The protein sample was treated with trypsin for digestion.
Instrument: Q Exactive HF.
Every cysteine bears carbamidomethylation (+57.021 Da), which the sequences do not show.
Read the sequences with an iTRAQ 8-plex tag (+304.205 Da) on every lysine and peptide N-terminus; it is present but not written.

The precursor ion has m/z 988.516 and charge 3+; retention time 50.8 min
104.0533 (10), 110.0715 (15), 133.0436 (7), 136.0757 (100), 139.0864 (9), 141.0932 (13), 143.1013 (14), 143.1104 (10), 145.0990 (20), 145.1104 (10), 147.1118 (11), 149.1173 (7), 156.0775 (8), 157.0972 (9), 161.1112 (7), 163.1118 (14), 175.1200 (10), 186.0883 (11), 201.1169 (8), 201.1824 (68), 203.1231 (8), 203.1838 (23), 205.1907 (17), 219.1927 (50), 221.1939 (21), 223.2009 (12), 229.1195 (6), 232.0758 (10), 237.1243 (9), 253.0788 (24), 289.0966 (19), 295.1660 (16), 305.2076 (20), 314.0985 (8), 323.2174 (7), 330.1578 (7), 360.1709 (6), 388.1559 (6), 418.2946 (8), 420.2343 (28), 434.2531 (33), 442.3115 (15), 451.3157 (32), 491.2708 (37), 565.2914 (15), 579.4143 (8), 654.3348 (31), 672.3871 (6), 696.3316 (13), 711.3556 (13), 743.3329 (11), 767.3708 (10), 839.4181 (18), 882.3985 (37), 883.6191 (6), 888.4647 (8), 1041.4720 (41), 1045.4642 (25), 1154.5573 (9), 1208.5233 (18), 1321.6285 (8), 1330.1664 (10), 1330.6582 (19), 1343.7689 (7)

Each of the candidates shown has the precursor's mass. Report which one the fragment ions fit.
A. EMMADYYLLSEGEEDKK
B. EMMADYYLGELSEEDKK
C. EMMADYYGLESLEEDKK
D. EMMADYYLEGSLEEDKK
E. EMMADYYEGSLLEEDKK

B, i.e. EMMADYYLGELSEEDKK. Compare the matched b and y ions: 11 for A, 13 for B, 10 for C, 11 for D and 10 for E.

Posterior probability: 90%
Labelled peaks:
| m/z | ion |
|---|---|
| 451.3157 | y1+ |
| 883.6191 | y2+ |
| 442.3115 | y2++ |
| 1343.7689 | y6+ |
| 672.3871 | y6++ |
| 434.2531 | b1+ |
| 565.2914 | b2+ |
| 696.3316 | b3+ |
| 767.3708 | b4+ |
| 882.3985 | b5+ |
| 1045.4642 | b6+ |
| 1208.5233 | b7+ |
| 1321.6285 | b8+ |
| 104.0533 | imm M |
| 136.0757 | imm Y |